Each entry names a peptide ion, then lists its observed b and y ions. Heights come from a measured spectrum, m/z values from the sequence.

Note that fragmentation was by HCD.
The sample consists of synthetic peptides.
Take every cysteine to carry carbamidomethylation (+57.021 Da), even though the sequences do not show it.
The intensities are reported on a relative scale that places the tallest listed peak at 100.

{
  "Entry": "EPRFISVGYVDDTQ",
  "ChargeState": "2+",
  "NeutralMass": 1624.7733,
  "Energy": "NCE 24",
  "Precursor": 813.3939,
  "mz_values": [147.08, 248.12, 363.15, 383.20, 443.74, 478.18, 525.27, 530.27, 574.81, 577.25, 632.32, 643.36, 730.39, 740.36, 748.87, 797.33, 829.46, 886.48, 896.40, 983.43, 1049.54, 1096.52, 1148.61, 1243.58, 1263.64, 1378.66, 1479.71],
  "intensity_values": [100.0, 82.0, 18.0, 4.0, 2.0, 45.0, 11.0, 4.0, 6.0, 47.0, 4.0, 46.0, 21.0, 36.0, 5.0, 42.0, 63.0, 20.0, 12.0, 26.0, 55.0, 2.0, 68.0, 1.0, 28.0, 40.0, 33.0],
  "ann": ["y1", "y2", "y3", "b3", "b8 2+", "y4", "b9 2+", "b4", "b10 2+", "y5", "b11 2+", "b5", "b6", "b13 2+", "y13 2+", "y7", "b7", "b8", "y8", "y9", "b9", "y10", "b10", "y11", "b11", "b12", "b13"]
}

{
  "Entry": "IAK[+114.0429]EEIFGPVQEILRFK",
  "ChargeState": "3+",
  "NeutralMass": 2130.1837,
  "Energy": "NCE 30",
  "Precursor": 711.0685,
  "mz_values": [147.11, 185.13, 294.18, 427.27, 450.28, 467.28, 556.31, 563.37, 565.34, 593.85, 667.39, 676.45, 685.35, 723.93, 728.38, 788.45, 798.44, 805.49, 852.97, 933.55, 945.50, 974.04, 1002.53, 1009.56, 1032.62, 1129.67, 1186.69, 1333.76],
  "intensity_values": [11.0, 24.0, 9.0, 39.0, 16.0, 10.0, 9.0, 18.0, 36.0, 53.0, 56.0, 23.0, 15.0, 25.0, 7.0, 58.0, 18.0, 40.0, 100.0, 57.0, 22.0, 77.0, 21.0, 59.0, 12.0, 17.0, 26.0, 12.0],
  "ann": ["y1", "b2", "y2", "b3", "y3", "y7 2+", "b4", "y4", "y9 2+", "y10 2+", "y11 2+", "y5", "b5", "y12 2+", "b12 2+", "y13 2+", "b6", "y6", "y14 2+", "y7", "b7", "y15 2+", "b8", "y16 2+", "y8", "y9", "y10", "y11"]
}

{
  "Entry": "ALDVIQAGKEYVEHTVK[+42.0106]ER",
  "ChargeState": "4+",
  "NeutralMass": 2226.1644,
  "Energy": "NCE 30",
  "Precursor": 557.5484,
  "mz_values": [175.12, 185.13, 300.16, 399.22, 406.22, 470.75, 474.27, 529.94, 572.63, 573.34, 601.81, 610.32, 643.35, 644.35, 666.33, 674.38, 681.69, 719.38, 730.38, 758.89, 794.41, 811.44, 858.44, 914.98, 940.48, 1039.55],
  "intensity_values": [2.0, 22.0, 10.0, 3.0, 8.0, 3.0, 3.0, 2.0, 7.0, 7.0, 4.0, 32.0, 16.0, 2.0, 4.0, 14.0, 100.0, 10.0, 3.0, 20.0, 29.0, 6.0, 19.0, 12.0, 5.0, 2.0],
  "ann": ["y1", "b2", "b3", "b4", "y6 2+", "y7 2+", "y3", "y13 3+", "y14 3+", "y4", "y9 2+", "y15 3+", "y16 3+", "b12 2+", "y10 2+", "y5", "y17 3+", "y18 3+", "y11 2+", "y12 2+", "y13 2+", "y6", "y14 2+", "y15 2+", "y7", "y8"]
}

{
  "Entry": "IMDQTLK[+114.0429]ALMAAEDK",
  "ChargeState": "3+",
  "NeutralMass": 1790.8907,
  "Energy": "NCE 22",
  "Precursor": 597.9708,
  "mz_values": [147.11, 245.13, 262.14, 332.65, 360.16, 389.19, 391.18, 424.71, 462.22, 472.75, 488.22, 508.27, 533.26, 545.78, 564.81, 589.27, 602.32, 630.33, 652.85, 664.30, 665.85, 701.37, 702.35, 716.88, 765.89, 774.39, 777.38, 839.91, 848.42, 944.49, 1015.52, 1090.56, 1128.61],
  "intensity_values": [5.0, 24.0, 5.0, 7.0, 4.0, 5.0, 3.0, 3.0, 11.0, 7.0, 3.0, 7.0, 35.0, 18.0, 14.0, 8.0, 7.0, 6.0, 12.0, 61.0, 5.0, 3.0, 19.0, 4.0, 5.0, 100.0, 23.0, 54.0, 27.0, 4.0, 10.0, 5.0, 4.0],
  "ann": ["y1", "b2", "y2", "y6 2+", "b3", "y7 2+", "y3", "y8 2+", "y4", "b7 2+", "b4", "b8 2+", "y5", "y9 2+", "b9 2+", "b5", "y10 2+", "b10 2+", "y11 2+", "y6", "b11 2+", "b12 2+", "b6", "y12 2+", "b13 2+", "y13 2+", "y7", "y14 2+", "y8", "b7", "b8", "y9", "b9"]
}

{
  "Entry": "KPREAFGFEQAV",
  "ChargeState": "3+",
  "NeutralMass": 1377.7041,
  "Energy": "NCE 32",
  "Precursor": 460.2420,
  "mz_values": [118.09, 189.12, 365.21, 382.26, 393.72, 467.25, 511.30, 531.77, 582.34, 595.80, 631.32, 729.40, 786.43, 933.49, 1062.54],
  "intensity_values": [74.0, 31.0, 4.0, 2.0, 24.0, 100.0, 3.0, 99.0, 9.0, 40.0, 6.0, 17.0, 35.0, 33.0, 42.0],
  "ann": ["y1", "y2", "b6 2+", "b3", "b7 2+", "b8 2+", "b4", "b9 2+", "b5", "b10 2+", "b11 2+", "b6", "b7", "b8", "b9"]
}

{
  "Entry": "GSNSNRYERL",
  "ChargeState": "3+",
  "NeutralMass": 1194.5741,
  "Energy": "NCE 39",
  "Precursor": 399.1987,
  "mz_values": [132.10, 145.06, 288.20, 368.71, 417.25, 425.73, 469.25, 526.27, 580.31],
  "intensity_values": [22.9, 62.8, 74.3, 22.9, 62.8, 25.7, 100.0, 77.1, 88.6],
  "ann": ["y1", "b2", "y2", "y5 2+", "y3", "y6 2+", "y7 2+", "y8 2+", "y4"]
}

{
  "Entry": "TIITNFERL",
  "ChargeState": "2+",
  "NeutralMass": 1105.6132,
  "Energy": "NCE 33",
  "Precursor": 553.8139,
  "mz_values": [215.14, 288.20, 328.22, 417.25, 564.31, 678.36, 779.40, 892.49, 1005.57],
  "intensity_values": [49.0, 5.0, 3.0, 4.0, 9.0, 25.0, 81.0, 100.0, 1.0],
  "ann": ["b2", "y2", "b3", "y3", "y4", "y5", "y6", "y7", "y8"]
}

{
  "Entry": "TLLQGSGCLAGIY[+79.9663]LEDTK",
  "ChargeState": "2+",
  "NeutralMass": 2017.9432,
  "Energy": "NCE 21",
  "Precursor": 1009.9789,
  "mz_values": [147.11, 215.14, 248.16, 328.22, 363.19, 456.28, 513.30, 605.31, 846.37, 848.34, 902.91, 930.47, 961.43, 1001.51, 1018.45, 1089.49, 1171.61, 1202.57, 1362.60, 1419.62, 1506.65, 1563.68],
  "intensity_values": [4.0, 7.0, 15.0, 8.0, 7.0, 25.0, 6.0, 20.0, 57.0, 75.0, 100.0, 22.0, 6.0, 91.0, 76.0, 41.0, 38.0, 20.0, 9.0, 25.0, 8.0, 31.0],
  "ann": ["y1", "b2", "y2", "b3", "y3", "b4", "b5", "y5", "y15 2+", "y6", "y16 2+", "b9", "y7", "b10", "y8", "y9", "b12", "y10", "y11", "y12", "y13", "y14"]
}

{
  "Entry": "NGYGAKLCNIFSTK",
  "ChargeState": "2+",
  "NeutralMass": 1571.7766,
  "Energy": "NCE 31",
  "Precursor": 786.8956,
  "mz_values": [147.11, 248.16, 335.19, 482.26, 555.80, 591.29, 595.34, 619.83, 701.36, 704.37, 709.39, 729.87, 864.40, 869.42, 982.50, 1091.53, 1238.60],
  "intensity_values": [16.0, 15.0, 43.0, 42.0, 5.0, 20.0, 12.0, 8.0, 4.0, 15.0, 20.0, 40.0, 5.0, 71.0, 100.0, 8.0, 6.0],
  "ann": ["y1", "y2", "y3", "y4", "y9 2+", "b6", "y5", "y11 2+", "y12 2+", "b7", "y6", "y13 2+", "b8", "y7", "y8", "b10", "b11"]
}

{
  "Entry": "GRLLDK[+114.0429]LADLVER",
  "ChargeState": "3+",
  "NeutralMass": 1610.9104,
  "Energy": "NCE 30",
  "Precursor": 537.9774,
  "mz_values": [175.12, 214.13, 304.16, 327.21, 399.24, 403.23, 440.30, 455.78, 491.30, 516.31, 529.30, 548.81, 555.32, 605.35, 631.34, 702.38, 797.46, 815.46, 910.55],
  "intensity_values": [9.0, 2.0, 7.0, 3.0, 12.0, 22.0, 12.0, 14.0, 7.0, 32.0, 4.0, 5.0, 23.0, 3.0, 73.0, 100.0, 18.0, 17.0, 3.0],
  "ann": ["y1", "b2", "y2", "b3", "b6 2+", "y3", "b4", "b7 2+", "b8 2+", "y4", "y8 2+", "b9 2+", "b5", "b10 2+", "y5", "y6", "b6", "y7", "b7"]
}

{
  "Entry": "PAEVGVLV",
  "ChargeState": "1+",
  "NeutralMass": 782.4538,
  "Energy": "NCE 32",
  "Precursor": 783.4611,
  "mz_values": [169.10, 231.17, 298.14, 397.21, 454.23, 486.33, 553.30, 666.38],
  "intensity_values": [23.0, 11.0, 100.0, 40.0, 65.0, 4.0, 62.0, 23.0],
  "ann": ["b2", "y2", "b3", "b4", "b5", "y5", "b6", "b7"]
}